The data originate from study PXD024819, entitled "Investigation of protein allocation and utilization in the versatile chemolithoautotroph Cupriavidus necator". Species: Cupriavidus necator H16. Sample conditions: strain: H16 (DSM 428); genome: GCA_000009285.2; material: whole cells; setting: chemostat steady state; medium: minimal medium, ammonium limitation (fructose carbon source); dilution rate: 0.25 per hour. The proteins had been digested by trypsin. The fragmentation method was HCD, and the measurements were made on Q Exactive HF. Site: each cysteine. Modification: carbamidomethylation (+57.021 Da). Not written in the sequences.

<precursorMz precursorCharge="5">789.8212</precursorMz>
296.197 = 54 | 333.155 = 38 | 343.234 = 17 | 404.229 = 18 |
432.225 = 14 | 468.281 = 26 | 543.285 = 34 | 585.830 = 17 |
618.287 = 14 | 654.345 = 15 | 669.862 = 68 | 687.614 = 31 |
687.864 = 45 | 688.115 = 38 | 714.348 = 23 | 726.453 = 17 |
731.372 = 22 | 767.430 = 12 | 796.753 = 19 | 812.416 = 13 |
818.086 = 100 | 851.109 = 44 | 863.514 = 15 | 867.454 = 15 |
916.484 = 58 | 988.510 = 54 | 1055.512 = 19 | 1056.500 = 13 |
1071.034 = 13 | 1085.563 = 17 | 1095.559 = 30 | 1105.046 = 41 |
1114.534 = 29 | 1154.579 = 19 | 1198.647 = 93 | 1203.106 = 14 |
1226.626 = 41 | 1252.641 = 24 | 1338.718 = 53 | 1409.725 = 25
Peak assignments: internal-PVV = 296.20, b3 = 333.16, y3 = 343.23, a4 = 404.23, b4 = 432.23, internal-IKEP = 468.28, b10++ = 543.29, b6 = 618.29, y12++ = 669.86, y7 = 726.45, b7 = 731.37, y22+++ = 818.09, y23+++ = 851.11, y8 = 863.51, y25+++ = 916.48, b9 = 988.51, y19++ = 1071.03, b10 = 1085.56, b11 = 1198.65, y22++ = 1226.63, y12 = 1338.72
Top hit: FANVDAIKEPIPVVPTIHYQM[Oxidation]GGIPTNYHGQVVVPK, probable
Mods: oxidation on M21; Calculated monoisotopic mass: 3944.0659 Da; Mass error: +1.0 ppm; Explained intensity: 65%; Backbone bonds with an ion: 14 of 35; Species: Cupriavidus necator; Observed mass: 3944.070 Da; Residues whose order the peaks leave open: F1-N3, D5-A6, K8-E9, P12-V13, P15-I17, H18-I24, P25-Y28, G30-V33, V34-K36